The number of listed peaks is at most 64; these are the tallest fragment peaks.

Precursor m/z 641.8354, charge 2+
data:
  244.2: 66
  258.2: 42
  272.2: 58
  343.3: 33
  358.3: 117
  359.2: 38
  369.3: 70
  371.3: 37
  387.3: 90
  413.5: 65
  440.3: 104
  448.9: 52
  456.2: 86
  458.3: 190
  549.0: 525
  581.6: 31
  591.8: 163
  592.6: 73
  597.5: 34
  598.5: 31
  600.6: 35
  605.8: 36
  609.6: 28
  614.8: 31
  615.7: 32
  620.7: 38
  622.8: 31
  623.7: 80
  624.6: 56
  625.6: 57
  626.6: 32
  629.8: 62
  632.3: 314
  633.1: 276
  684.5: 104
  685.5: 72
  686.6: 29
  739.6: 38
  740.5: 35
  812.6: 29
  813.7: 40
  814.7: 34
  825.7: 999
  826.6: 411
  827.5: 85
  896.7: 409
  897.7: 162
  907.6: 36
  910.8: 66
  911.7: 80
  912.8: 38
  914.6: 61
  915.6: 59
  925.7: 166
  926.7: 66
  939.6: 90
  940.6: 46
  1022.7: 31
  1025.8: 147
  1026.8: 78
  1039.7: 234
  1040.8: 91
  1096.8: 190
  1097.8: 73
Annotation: y3 (358.3), y3 M+1 (359.2), b4 (387.3), y7(2+) (413.5), y8(2+) (448.9), b5 (458.3), y10(2+) (549.0), y5 (600.6), b8 (812.6), y7 (825.7), y7 M+1 (826.6), y8 (896.7), y8 M+1 (897.7), b9-H2O (907.6), b9 (925.7), b9 M+1 (926.7), b10-NH3 (1022.7), y9 (1025.8), y9 M+1 (1026.8), b10 (1039.7), b10 M+1 (1040.8), y10 (1096.8), y10 M+1 (1097.8)
Proposed peptides:
* SVAEAPQELNPK 0.99
Modifications: none | Chemical formula: C55H91N15O20 | Monoisotopic mass: 1281.6565 Da | Precursor error: -0.2 ppm | Share of listed intensity explained: 60% | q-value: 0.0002 | Residues the ladder does not order: S1-V2, P6-Q7, P11-K12

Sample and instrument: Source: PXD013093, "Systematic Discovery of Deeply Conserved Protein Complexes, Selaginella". Source organism: Selaginella moellendorffii. Recorded for this sample: run type: fraction series; material: green tissue; extract: native protein extract, size exclusion chromatography; fraction: SEC fraction 23. Proteins were digested with trypsin. Acquisition was done on Orbitrap Fusion Lumos. Fragment tolerance: 0.5 m/z.